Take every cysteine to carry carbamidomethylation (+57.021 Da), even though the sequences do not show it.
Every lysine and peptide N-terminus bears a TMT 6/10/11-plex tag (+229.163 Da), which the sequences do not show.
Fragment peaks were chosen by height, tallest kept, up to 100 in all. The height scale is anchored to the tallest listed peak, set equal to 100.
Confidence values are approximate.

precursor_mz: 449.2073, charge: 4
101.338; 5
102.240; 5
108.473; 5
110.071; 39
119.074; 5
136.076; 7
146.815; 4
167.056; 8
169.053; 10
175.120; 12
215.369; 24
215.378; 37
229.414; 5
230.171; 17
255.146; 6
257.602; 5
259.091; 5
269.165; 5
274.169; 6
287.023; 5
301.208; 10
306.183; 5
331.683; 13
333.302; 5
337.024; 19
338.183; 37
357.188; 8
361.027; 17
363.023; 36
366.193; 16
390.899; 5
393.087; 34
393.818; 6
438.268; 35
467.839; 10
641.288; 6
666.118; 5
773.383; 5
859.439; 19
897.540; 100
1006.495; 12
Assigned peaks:
y1	175.120
y2	338.183
y5	641.288
b1	301.208
b2	438.268
b4++	331.683
b7	1006.495
b5-H2O++	366.193
b6-H2O	859.439
Imm-H	110.071
Imm-Y	136.076
whole tag	230.171
Putative peptide: AHHSSQEM(ox)SSEYR (99%)
PTMs: oxidation on M8; Molecular formula: C70[13C]4H113N22[15N]O27S; Theoretical neutral mass: 1792.8002 Da; Mass error: -0.0 ppm; Cleavages seen: 7 of 12; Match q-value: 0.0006; From protein: Ethanolamine-phosphate cytidylyltransferase (PCYT2, Q99447); Residues: 159-171; Species: Homo sapiens; Stretches of unproven order: H3-S4, S5-E7, S9-E11

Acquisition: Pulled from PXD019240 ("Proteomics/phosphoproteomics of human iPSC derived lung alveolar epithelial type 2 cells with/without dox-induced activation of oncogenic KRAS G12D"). The sample comes from Homo sapiens. Conditions of this sample: strain: iPSC line with NKX2-1 GFP and SFTPC tdTomato reporters; material: iPSC-derived alveolar epithelial type 2 cells; genotype: doxycycline-inducible KRAS G12D in AAVS1; extract: whole proteome; tmt mix: doxycycline vs vehicle. The protease here was trypsin. Spectrometer: Q Exactive HF-X. Peaks come from MaxQuant's processed lists, in which most multiply charged fragments are given as 1+.